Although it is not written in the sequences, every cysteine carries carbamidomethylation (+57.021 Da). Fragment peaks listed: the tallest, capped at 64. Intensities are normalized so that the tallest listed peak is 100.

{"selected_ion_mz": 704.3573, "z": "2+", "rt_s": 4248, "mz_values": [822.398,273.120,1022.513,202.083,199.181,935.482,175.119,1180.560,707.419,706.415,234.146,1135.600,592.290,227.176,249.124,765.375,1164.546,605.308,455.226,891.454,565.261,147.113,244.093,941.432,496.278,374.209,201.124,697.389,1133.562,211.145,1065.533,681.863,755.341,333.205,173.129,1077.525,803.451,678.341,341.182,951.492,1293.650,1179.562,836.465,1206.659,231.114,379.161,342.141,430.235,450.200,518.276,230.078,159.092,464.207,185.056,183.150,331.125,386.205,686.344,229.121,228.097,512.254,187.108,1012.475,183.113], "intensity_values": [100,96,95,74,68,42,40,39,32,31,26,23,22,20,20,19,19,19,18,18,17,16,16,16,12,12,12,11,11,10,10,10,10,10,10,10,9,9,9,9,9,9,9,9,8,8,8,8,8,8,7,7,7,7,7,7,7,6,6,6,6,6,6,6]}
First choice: SNALSIGSITSSDR, probability 99%
Modified residues: none; Chemical formula: C56H98N18O24; Calculated mass: 1406.7001 Da; Bond coverage: 10 of 13; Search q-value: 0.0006; From protein: Uncharacterized protein (101738736, A0A8R1WGG9); Species: Bombyx mori; Measured neutral mass: 1406.700 Da; Residues whose order the peaks leave open: S1-N2, S11-D13
Fragment annotation: 173.129 [int LS-28] | 175.119 [y1] | 183.113 [int LS-18] | 185.056 [b2-17] | 201.124 [int LS] | 202.083 [b2] | 273.120 [b3] | 386.205 [b4] | 455.226 [b5-18] | 464.207 [y4] | 565.261 [y5] | 678.341 [y6] | 765.375 [y7] | 822.398 [y8] | 935.482 [y9] | 1022.513 [y10] | 1135.600 [y11]
Probably co-isolated: DQSGEWLGTCVR, charge 2, m/z 704.32; its peaks: 244.093 [b2] | 331.125 [b3] | 592.290 [y5] | 891.454 [y7] | 1077.525 [y9] | 1164.546 [y10]

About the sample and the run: Species of origin: Bombyx mori. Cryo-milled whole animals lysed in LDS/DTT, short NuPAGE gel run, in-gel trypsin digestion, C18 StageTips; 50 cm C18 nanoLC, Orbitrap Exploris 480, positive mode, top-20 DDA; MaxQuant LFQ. Experimental condition: material: whole animal; time: pupa, day 3 post-pupation; stage: pupa. Digestion: trypsin. Fragmentation was carried out by HCD, with Orbitrap Exploris 480 as the instrument.